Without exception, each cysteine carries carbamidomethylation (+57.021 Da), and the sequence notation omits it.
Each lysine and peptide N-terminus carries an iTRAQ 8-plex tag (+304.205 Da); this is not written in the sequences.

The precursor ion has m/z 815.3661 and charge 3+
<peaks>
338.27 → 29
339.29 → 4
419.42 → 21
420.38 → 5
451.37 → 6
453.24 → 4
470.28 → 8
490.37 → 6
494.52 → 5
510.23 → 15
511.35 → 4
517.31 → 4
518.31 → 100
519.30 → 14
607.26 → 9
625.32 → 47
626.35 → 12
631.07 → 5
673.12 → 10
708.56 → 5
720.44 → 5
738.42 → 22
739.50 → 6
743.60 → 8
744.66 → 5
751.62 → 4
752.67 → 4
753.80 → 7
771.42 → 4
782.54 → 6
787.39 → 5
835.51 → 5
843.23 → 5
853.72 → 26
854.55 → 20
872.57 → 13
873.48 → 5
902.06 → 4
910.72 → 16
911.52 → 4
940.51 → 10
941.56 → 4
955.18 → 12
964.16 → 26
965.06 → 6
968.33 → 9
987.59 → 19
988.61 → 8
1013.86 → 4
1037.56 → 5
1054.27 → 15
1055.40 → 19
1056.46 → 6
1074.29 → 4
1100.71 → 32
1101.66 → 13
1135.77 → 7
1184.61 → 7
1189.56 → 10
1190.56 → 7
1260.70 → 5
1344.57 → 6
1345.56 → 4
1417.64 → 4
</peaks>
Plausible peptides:
- NVPQEDICEDSDIDGDYR, high, 99%
Chemical formula: C93[13C]7H154N27[15N]O41S | Calculated monoisotopic mass: 2443.0752 Da | Precursor mass error: +0.5 ppm | Bonds covered: 15 of 17 | Protein match: Karyopherin subunit alpha 4 (Kpna4, F7FQB8) | Residues: 150-167 | Residues whose order the peaks leave open: P3-Q4, S11-D12
Fragment matches: [(338.27, "y2"), (419.42, "b1"), (420.38, "b1 iso1"), (453.24, "y3"), (490.37, "a2"), (510.23, "y4"), (511.35, "y4 iso1"), (518.31, "b2"), (519.30, "b2 iso1"), (607.26, "y5-H2O"), (625.32, "y5"), (626.35, "y5 iso1"), (673.12, "y11++"), (738.42, "y6"), (739.50, "y6 iso1"), (743.60, "b4"), (744.66, "b4 iso1"), (835.51, "y7-H2O"), (872.57, "b5"), (873.48, "b5 iso1"), (910.72, "b13++"), (940.51, "y8"), (941.56, "y8 iso1"), (955.18, "y16-H2O++"), (964.16, "y16++"), (968.33, "b14++"), (987.59, "b6"), (988.61, "b6 iso1"), (1054.27, "b16++"), (1055.40, "y9"), (1056.46, "y9 iso1"), (1100.71, "b7"), (1101.66, "b7 iso1"), (1135.77, "b17++"), (1184.61, "y10"), (1260.70, "b8"), (1344.57, "y11"), (1345.56, "y11 iso1")]

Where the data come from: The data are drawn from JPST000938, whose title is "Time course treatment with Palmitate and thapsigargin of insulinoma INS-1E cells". Sample source (organism): Rattus rattus. Cleavage enzyme: trypsin. How were the spectra acquired? On LTQ Orbitrap Velos, using CID. MS2 resolution: low (0.5 m/z tolerance).